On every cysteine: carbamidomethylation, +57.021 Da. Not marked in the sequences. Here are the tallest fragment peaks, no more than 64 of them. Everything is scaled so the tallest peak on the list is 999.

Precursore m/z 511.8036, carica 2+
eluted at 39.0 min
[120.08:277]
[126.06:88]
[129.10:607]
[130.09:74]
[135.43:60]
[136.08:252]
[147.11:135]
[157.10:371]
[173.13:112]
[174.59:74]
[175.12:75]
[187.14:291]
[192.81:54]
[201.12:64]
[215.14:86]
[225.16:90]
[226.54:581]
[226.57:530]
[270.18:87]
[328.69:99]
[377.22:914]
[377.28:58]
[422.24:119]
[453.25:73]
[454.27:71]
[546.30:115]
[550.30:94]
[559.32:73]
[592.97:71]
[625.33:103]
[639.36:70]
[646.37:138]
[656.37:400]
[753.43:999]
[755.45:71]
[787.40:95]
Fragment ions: a(2) 129.10; y(1)-NH3 130.09; y(1) 147.11; b(2) 157.10; b(3) 270.18; y(6)++ 328.69; y(7)++ 377.22; int. LPPN 422.24; int. PNLQ 453.25; int. PPNLQ 550.30; y(5) 559.32; y(6) 656.37; y(7) 753.43
Sequence: GVLPPNLQGK (secure)
Modifications: none
Residues whose order the peaks leave open: G1-V2, N6-G9

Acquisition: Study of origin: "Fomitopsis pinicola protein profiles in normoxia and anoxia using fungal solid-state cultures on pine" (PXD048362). The specimen is from Fomitopsis pinicola. The proteins underwent trypsin digestion. Source instrument: Orbitrap Exploris 480.